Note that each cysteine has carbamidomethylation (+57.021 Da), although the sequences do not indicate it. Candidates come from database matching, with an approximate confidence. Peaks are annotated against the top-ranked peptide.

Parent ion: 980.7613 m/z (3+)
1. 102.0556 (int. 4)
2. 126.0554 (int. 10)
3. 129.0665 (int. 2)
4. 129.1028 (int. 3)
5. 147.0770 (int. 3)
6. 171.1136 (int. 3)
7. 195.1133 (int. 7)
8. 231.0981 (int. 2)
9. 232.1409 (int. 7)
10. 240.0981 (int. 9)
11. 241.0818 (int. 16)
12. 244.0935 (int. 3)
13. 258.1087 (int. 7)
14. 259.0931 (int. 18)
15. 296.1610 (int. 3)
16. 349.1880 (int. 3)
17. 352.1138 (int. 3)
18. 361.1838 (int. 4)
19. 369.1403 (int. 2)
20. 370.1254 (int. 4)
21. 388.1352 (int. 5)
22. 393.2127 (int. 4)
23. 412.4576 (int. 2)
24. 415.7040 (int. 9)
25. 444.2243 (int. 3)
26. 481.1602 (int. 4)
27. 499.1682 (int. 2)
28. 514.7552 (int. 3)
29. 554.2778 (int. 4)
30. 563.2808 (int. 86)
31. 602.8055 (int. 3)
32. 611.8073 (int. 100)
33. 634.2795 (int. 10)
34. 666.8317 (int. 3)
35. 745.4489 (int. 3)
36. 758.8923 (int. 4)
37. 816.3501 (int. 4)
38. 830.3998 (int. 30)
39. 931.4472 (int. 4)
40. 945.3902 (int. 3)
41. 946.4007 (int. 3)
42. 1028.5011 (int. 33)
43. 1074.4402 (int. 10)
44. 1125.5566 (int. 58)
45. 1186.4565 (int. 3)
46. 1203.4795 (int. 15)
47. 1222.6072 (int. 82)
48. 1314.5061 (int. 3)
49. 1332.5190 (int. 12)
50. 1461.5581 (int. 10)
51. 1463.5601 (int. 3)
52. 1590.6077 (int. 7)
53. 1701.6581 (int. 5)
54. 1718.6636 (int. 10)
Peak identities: 232.14 = y2, 361.18 = y3, 634.28 = y6, 830.40 = y8, 415.70 = y8(2+), 931.45 = y9, 1028.50 = y10, 514.76 = y10(2+), 1125.56 = y11, 563.28 = y11(2+), 1222.61 = y12, 611.81 = y12(2+), 444.22 = b3, 816.35 = b6, 945.39 = b7, 1074.44 = b8, 1203.48 = b9, 1332.52 = b10, 1461.56 = b11, 1590.61 = b12, 1718.66 = b13, 554.28 = y11-H2O(2+), 602.81 = y12-H2O(2+), 666.83 = y13-H2O(2+), 1186.46 = b9-NH3, 1314.51 = b10-H2O, 195.11 = int. PP, 231.10 = int. EE-CO, 240.10 = int. EQ-H2O, 241.08 = int. EE-H2O, 244.09 = int. EN, 258.11 = int. EQ, 259.09 = int. EE, 296.16 = int. PPT, 370.13 = int. EEE-H2O, 388.14 = int. EEE, 393.21 = int. PPPT, 102.06 = immonium E, 946.40 = b7 13C
Candidates:
1. KWENEEEEEEEEQPPPTPVSGEEGR (very high)
Modifications: none; Monoisotopic mass: 2939.2581 Da; Explained intensity: 92%; Bond coverage: 16 of 24; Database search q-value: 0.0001; Species: Homo sapiens; Precursor neutral mass: 2939.262 Da; Residues whose order the peaks leave open: K1-E3, N4-E6, P18-V19, S20-E22, G24-R25

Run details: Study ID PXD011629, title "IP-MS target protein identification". Conditions of this sample: material: SDS-PAGE gel band of immunoprecipitate; treatment: immunoprecipitation with monoclonal antibody; extract: antibody pull-down, in-gel digest. Enzyme: trypsin. Fragment ions were generated by HCD.